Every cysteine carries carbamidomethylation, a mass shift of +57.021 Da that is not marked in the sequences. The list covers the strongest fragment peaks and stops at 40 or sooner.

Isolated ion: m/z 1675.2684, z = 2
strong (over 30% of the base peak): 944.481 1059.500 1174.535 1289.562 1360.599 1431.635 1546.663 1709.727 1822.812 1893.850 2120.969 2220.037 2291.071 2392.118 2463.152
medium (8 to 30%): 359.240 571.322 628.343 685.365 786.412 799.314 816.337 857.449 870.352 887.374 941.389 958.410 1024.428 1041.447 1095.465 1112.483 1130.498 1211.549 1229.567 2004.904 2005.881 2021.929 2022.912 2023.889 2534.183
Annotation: y3 +LAR = 359.240, y5 +PD = 571.322, y6 +G = 628.343, y7 +G = 685.365, y8 +T = 786.412, y9 +A = 857.449, y10 +S = 944.481, y11 +D = 1059.500, y12 +D = 1174.535, y13 +D = 1289.562, y14 +A = 1360.599, y15 +A = 1431.635, y16 +D = 1546.663, y17 +Y = 1709.727, y18 +L = 1822.812, y19 +A = 1893.850, y21 +VQ = 2120.969, y22 +V = 2220.037, y24 +TA = 2392.118, y25 +A = 2463.152, y26 +A = 2534.183, b7 = 816.337, b8 +A = 887.374, b9 +A = 958.410, b11 +TA = 1130.498, b12 +V = 1229.567, b7-NH3 = 799.314, b8-NH3 = 870.352, b9-NH3 = 941.389, b10-H2O = 1041.447, b11-H2O = 1112.483, b12-H2O = 1211.549
Candidate peptides:
  DDLTENQAATAVVQALYDAADDDSATGGPDLAR (near certain)
PTMs: none
Formula: C138H217N39O58
Calculated monoisotopic mass: 3348.5230 Da
Precursor mass error: -0.2 ppm
Intensity explained: 88%
Bond coverage: 21 of 32
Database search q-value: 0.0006
Protein's organism: Streptomyces rimosus
Measured neutral mass: 3348.522 Da

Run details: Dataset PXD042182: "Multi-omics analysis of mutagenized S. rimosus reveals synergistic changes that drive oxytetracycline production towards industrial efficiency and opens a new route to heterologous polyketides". Sample organism: Streptomyces rimosus subsp. rimosus. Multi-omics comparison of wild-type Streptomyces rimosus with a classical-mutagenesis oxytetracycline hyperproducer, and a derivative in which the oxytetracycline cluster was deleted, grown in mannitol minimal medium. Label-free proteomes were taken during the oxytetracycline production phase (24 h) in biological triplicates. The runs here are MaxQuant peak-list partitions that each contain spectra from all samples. The sample: material: cells. Digested with trypsin. Note that the instrument was Q Exactive HF. Charge deconvolution was applied to those fragments whose charge was readable.